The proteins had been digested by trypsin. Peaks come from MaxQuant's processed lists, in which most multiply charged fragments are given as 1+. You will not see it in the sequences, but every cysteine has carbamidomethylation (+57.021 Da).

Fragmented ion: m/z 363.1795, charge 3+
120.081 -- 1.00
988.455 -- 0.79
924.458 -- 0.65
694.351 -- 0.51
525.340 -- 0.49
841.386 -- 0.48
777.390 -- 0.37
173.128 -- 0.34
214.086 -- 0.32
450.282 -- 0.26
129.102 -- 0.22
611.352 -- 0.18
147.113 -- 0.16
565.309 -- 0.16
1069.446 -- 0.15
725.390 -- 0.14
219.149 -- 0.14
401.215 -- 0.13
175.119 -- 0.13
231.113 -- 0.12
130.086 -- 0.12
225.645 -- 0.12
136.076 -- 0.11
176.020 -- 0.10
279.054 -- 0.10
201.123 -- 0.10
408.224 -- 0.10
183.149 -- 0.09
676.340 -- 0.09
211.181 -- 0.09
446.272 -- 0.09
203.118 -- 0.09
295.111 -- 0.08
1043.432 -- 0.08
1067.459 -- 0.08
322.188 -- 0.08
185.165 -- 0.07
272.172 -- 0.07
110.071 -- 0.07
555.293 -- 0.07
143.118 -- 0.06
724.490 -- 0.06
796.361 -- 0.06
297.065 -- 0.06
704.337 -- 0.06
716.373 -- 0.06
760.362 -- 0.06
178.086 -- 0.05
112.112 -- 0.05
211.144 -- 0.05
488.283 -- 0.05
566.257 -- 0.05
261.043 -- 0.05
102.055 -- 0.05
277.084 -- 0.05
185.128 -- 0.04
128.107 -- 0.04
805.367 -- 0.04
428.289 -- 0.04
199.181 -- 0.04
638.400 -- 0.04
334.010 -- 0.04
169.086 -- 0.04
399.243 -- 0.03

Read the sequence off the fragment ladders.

From precursor m/z 363.1795 and charge 3+, the neutral mass comes to 1086.517 Da.

The y ladder begins at 19.018 (water plus a proton) and is read from the C-terminus:
y1 147.113: +128.095 = K
y3 450.282: +303.169 = a gap that may be F + R (this step gives no order)
y4 565.309: +115.027 = D
y5 694.351: +129.042 = E
y6 841.386: +147.035 = M(+15.99)
y7 988.455: +147.069 = F
MH+ exceeds the last y ion by 99.07, corresponding to V

So far the sequence reads VFM[Oxidation]ED[303.169 Da]K, with masses in place of the unread parts.

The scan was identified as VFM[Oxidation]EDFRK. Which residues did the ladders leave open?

The gap of 303.169 is FR, calculated 303.170.
The whole peptide comes to 1086.517 Da, against 1086.517 measured.

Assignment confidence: almost certain, 99%
What each peak is:
m/z 147.113: y1 +K
m/z 450.282: y3 +FR
m/z 225.645: y3^2
m/z 565.309: y4 +D
m/z 694.351: y5 +E
m/z 841.386: y6 +M[Oxidation]
m/z 988.455: y7 +F
m/z 129.102: y1-H2O
m/z 130.086: y1-NH3
m/z 676.340: y5-H2O
m/z 777.390: y6-CH4SO
m/z 924.458: y7-CH4SO
m/z 219.149: a2
m/z 102.055: imm E
m/z 120.081: imm F